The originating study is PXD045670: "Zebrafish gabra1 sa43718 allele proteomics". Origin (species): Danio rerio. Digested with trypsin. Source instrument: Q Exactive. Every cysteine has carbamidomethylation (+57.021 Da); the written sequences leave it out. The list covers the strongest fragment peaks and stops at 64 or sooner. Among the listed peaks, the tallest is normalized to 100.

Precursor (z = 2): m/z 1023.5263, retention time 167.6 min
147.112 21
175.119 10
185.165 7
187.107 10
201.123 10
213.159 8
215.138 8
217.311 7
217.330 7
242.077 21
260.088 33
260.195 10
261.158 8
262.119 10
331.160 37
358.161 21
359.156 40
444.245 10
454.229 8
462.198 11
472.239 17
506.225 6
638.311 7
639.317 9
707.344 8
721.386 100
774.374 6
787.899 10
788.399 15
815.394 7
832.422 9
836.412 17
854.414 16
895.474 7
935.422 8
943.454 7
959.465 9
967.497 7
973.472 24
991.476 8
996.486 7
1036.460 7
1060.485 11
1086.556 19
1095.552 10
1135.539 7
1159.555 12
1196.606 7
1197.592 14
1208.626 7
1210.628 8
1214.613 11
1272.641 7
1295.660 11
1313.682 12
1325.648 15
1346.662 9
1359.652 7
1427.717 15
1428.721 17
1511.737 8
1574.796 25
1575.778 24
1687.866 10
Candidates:
#1 GSDVIFNVQLHDPSNYLK: fairly high, 90%
Formula: C92H140N24O29
Matched intensity: 67%
Bonds covered: 12 of 17
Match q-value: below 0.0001
Organism: Danio rerio
Residues whose order the peaks leave open: G1-D3, P13-Y16
Explained peaks:
m/z 147.11: y1
m/z 185.17: internal VI-CO
m/z 213.16: internal VI
m/z 242.08: b3-H2O
m/z 260.09: b3
m/z 260.20: y2
m/z 261.16: internal IF
m/z 262.12: internal FN
m/z 331.16: a4
m/z 359.16: b4
m/z 444.25: a5
m/z 454.23: b5-H2O
m/z 462.20: internal PSNY
m/z 472.24: b5
m/z 721.39: y6
m/z 787.90: y13++
m/z 788.40: y13++ 13C
m/z 815.39: b8-NH3
m/z 832.42: b8
m/z 836.41: y7
m/z 943.45: b9-NH3
m/z 973.47: y8
m/z 1086.56: y9
m/z 1196.61: y10-H2O
m/z 1197.59: y10-NH3
m/z 1210.63: b11
m/z 1214.61: y10
m/z 1313.68: y11
m/z 1325.65: b12
m/z 1427.72: y12
m/z 1428.72: y12 13C
m/z 1574.80: y13
m/z 1687.87: y14